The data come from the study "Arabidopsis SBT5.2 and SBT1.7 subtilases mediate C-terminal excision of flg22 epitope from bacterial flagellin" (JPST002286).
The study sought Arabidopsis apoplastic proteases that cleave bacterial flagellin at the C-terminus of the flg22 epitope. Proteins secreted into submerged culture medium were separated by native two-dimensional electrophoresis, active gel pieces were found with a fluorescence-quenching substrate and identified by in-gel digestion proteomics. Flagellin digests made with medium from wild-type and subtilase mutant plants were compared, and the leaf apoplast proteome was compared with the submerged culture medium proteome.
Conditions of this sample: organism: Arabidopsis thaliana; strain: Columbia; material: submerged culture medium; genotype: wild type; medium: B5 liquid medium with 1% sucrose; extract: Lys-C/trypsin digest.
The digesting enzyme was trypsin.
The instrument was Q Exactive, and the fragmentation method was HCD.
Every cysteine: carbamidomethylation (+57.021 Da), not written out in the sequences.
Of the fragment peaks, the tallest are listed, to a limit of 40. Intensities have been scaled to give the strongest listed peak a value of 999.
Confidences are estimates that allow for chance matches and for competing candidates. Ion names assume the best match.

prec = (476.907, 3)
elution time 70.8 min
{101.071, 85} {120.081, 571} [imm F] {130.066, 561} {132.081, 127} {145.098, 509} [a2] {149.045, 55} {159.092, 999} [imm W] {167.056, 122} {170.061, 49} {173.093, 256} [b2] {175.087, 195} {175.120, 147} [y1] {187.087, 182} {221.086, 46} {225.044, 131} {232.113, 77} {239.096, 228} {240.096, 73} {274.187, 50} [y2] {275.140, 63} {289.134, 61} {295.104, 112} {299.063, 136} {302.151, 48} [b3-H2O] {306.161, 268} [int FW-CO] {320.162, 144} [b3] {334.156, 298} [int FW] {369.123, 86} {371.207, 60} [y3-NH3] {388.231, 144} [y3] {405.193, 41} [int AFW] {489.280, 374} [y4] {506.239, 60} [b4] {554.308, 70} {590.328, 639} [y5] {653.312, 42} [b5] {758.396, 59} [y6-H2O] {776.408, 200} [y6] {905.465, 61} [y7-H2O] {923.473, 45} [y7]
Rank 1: TAFWFWTTNVR (confidence 0.99)
Theoretical neutral mass: 1427.6986 Da; Intensity explained: 67%; Bonds covered: 9 of 10; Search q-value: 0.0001; Residues whose order the peaks leave open: T1-A2